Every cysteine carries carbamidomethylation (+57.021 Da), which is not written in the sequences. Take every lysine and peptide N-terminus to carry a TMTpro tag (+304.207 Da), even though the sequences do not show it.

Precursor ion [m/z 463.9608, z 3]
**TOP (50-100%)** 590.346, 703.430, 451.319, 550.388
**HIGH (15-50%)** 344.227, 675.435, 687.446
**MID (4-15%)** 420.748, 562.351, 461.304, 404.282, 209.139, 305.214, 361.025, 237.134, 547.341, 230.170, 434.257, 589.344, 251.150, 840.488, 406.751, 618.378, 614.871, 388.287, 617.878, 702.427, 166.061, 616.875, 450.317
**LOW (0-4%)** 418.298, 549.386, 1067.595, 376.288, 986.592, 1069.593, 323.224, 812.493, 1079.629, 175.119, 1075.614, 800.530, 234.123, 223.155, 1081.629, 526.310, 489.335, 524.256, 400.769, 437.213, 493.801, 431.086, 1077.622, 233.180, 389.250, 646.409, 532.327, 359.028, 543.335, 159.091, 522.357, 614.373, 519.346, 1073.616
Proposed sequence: VGEIHVK
Match confidence: confident, 99%
Also possible: none in contention
Molecular formula: C51[13C]14H110N12[15N]4O16 | Precursor error: -2.2 ppm | Matched intensity: 78% | Cleavages seen: 6 of 6 | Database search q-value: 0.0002 | Observed mass: 1388.861 Da | Order taken from the database: none
Peaks accounted for:
209.139  internal-HV-CO
223.155  internal-IH-CO
237.134  internal-HV
251.150  internal-IH
305.214  cleaved tag
344.227  y3(2+)
376.288  a1
400.769  y4(2+)
404.282  b1
420.748  b5(2+)
437.213  internal-GEIH
451.319  y1
461.304  b2
493.801  y6(2+)
550.388  y2
562.351  a3
590.346  b3
675.435  a4
687.446  y3
703.430  b4
800.530  y4
812.493  a5
840.488  b5
986.592  y6

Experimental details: Material from Homo sapiens was analysed. Conditions of this sample: strain: SK-N-BE(2)C; material: cells; medium: DMEM with 10% fetal bovine serum; mixed conditions: Regorafenib vs DMSO vehicle, DHODH shRNA knockdown vs LacZ control; fraction: fraction 7. Peptides were produced with trypsin as the protease. Instrument: Orbitrap Fusion Lumos, HCD.